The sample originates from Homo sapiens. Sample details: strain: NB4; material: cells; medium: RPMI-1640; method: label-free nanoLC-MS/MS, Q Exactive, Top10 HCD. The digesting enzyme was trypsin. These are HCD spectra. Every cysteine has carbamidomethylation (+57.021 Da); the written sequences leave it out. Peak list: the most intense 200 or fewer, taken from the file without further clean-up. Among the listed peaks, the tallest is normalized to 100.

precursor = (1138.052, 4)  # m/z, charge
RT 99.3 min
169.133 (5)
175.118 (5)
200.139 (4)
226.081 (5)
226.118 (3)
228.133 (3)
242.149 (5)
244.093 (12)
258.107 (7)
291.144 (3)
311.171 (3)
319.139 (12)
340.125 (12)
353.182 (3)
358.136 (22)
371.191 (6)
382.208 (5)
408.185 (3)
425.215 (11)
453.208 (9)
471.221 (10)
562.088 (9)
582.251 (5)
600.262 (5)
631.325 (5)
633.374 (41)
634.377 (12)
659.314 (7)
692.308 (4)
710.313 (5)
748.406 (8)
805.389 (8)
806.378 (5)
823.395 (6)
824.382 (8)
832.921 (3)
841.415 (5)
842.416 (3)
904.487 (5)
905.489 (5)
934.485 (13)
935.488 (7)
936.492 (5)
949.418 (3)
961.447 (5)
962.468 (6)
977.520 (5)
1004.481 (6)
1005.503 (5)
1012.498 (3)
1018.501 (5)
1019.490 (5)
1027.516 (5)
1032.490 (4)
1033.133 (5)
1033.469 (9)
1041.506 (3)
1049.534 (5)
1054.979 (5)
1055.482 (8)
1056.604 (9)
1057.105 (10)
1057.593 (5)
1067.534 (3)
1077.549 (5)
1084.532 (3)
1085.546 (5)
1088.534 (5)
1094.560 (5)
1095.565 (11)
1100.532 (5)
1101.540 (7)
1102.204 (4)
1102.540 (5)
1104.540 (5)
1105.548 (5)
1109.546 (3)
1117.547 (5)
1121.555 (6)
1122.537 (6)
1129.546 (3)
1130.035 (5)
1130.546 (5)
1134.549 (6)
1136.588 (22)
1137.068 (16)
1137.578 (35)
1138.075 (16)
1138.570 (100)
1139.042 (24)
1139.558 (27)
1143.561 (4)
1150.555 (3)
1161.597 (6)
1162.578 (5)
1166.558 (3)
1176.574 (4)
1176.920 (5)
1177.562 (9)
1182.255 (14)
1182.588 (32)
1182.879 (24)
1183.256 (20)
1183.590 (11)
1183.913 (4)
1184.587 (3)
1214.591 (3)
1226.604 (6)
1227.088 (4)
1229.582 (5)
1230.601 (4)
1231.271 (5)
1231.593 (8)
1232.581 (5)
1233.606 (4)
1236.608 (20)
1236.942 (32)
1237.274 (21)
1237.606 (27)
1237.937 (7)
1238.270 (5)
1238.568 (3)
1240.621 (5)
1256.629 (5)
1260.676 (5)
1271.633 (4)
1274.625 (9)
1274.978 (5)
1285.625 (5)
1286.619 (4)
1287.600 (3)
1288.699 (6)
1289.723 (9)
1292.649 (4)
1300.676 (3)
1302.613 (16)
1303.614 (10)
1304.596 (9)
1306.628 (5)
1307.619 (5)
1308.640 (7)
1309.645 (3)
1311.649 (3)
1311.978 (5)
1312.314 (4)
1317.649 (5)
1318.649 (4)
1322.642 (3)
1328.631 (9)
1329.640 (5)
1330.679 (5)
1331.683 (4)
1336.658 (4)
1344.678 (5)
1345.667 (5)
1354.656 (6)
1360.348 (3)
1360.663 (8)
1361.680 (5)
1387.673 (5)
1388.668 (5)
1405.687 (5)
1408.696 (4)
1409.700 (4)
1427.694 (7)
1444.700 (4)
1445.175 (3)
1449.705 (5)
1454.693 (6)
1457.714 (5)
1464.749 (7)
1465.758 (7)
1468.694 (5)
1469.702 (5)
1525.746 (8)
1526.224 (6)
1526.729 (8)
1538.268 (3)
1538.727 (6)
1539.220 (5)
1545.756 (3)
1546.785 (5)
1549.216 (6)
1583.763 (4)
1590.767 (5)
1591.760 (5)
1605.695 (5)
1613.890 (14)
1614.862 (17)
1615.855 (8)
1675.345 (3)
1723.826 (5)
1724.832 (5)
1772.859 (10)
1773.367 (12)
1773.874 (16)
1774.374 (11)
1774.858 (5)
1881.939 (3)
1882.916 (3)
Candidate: ENNIEQIYPVNAISFHN[+0.9840]IHNTFATGGSDGFVNIWDPFNKK - 35%; or ENNIEQIYPVNAISFHNIHN[+0.9840]TFATGGSDGFVNIWDPFNKK - 25%; or ENNIEQIYPVN[+0.9840]AISFHNIHNTFATGGSDGFVNIWDPFNKK - 20%; or ENNIEQIYPVNAISFHNIHNTFATGGSDGFVNIWDPFNKK isolated at M+1 - 5%
Source protein: Mitotic checkpoint protein BUB3 (BUB3, O43684); Position in protein: 228-267
Peak identities, assuming the first: 226.081 is b2-18 | 244.093 is b2 | 311.171 is int(PVN) | 340.125 is b3-18 | 353.182 is int(IEQ-18) | 358.136 is b3 | 371.191 is int(IEQ) | 382.208 is int(PVNA) | 453.208 is b4-18 | 471.221 is b4 | 582.251 is b5-18 | 600.262 is b5 | 633.374 is y5 | 634.377 is y5 iso1 | 710.313 is b6-18 | 748.406 is y6 | 823.395 is b7-18 | 824.382 is b7-17 | 841.415 is b7 | 842.416 is b7 iso1 | 934.485 is y7 | 935.488 is y7 iso1 | 936.492 is y7 iso2 | 1004.481 is b8 | 1041.506 is y19-18^2 | 1049.534 is b18^2 | 1101.540 is b9 | 1102.540 is b9 iso1 | 1109.546 is b19-17^2 | 1161.597 is y9 | 1166.558 is b20-17^2 | 1226.604 is y22^2 | 1260.676 is y10 | 1274.625 is y34^3 | 1360.348 is y36^3 | 1387.673 is b37^3 | 1464.749 is y12 | 1465.758 is y12 iso1 | 1526.224 is y27^2 | 1526.729 is y27^2 iso1 | 1723.826 is y15 | 1724.832 is y15 iso1 | 1881.939 is y17